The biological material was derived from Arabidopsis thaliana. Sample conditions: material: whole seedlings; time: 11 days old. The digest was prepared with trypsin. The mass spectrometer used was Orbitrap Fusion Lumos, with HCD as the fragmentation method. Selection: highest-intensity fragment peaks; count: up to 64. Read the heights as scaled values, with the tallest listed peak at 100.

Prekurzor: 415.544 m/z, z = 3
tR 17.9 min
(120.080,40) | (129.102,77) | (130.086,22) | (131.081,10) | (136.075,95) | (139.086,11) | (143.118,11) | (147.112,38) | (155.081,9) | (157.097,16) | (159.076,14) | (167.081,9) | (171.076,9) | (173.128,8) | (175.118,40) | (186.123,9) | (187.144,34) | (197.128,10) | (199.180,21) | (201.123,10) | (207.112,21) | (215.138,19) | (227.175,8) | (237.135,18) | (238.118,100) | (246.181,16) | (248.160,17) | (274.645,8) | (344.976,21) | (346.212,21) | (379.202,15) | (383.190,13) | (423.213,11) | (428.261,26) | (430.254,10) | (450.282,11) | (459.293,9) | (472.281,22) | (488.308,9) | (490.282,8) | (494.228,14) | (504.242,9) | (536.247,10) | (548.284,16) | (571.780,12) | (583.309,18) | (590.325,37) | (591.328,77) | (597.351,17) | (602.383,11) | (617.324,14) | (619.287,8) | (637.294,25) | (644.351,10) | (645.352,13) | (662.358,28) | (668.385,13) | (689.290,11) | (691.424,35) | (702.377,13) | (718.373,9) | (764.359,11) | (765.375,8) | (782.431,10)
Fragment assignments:
m/z 175.118: y1
m/z 450.282: y3
m/z 597.351: y4
m/z 668.385: y5
m/z 782.431: y6
m/z 207.112: a2
m/z 120.080: imm(F)
m/z 136.075: imm(Y)
Assignment: YANNNAFFKR (99%)
Chemical formula: C57H81N17O15
Theoretical neutral mass: 1243.6098 Da
Share of listed intensity explained: 19%
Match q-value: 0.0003
From protein: Peroxidase 57 (PER57, Q43729)
Protein's organism: Arabidopsis thaliana